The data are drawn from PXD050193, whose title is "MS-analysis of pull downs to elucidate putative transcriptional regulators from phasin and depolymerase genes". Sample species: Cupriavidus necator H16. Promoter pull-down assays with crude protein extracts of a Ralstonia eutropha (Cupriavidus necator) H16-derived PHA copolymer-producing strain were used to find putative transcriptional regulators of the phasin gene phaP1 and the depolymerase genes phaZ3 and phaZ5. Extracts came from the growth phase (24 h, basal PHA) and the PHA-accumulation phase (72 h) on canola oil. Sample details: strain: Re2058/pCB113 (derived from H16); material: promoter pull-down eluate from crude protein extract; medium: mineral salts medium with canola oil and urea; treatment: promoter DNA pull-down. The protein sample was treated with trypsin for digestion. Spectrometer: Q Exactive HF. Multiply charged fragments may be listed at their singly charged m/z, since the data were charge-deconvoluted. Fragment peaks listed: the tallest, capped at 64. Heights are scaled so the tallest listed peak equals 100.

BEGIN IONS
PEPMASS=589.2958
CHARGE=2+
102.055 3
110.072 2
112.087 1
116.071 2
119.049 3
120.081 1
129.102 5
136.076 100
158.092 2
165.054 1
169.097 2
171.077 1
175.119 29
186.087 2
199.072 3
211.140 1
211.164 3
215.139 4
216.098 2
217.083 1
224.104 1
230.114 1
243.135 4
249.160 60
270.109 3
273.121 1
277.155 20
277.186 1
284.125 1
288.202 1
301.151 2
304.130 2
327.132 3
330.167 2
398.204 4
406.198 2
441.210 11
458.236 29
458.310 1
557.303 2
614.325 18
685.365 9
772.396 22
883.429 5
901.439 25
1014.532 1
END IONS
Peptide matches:
1) YLESAGVPADR [high, 99%]
Mods: none
Molecular formula: C51H80N14O18
Calculated monoisotopic mass: 1176.5775 Da
Residues whose order the peaks leave open: P8-D10
Fragment ions:
102.055  imm E
112.087  imm R-NH3
136.076  imm Y
158.092  y1-NH3
169.097  int PA
175.119  y1
199.072  int ES-H2O
215.139  int LE-CO
216.098  int SAG
217.083  int ES
243.135  int LE
249.160  a2
273.121  y2-NH3
277.155  b2
284.125  int PAD
330.167  int LES
406.198  b3
441.210  y4-NH3
458.236  y4
557.303  y5
614.325  y6
685.365  y7
772.396  y8
883.429  y9-H2O
901.439  y9
1014.532  y10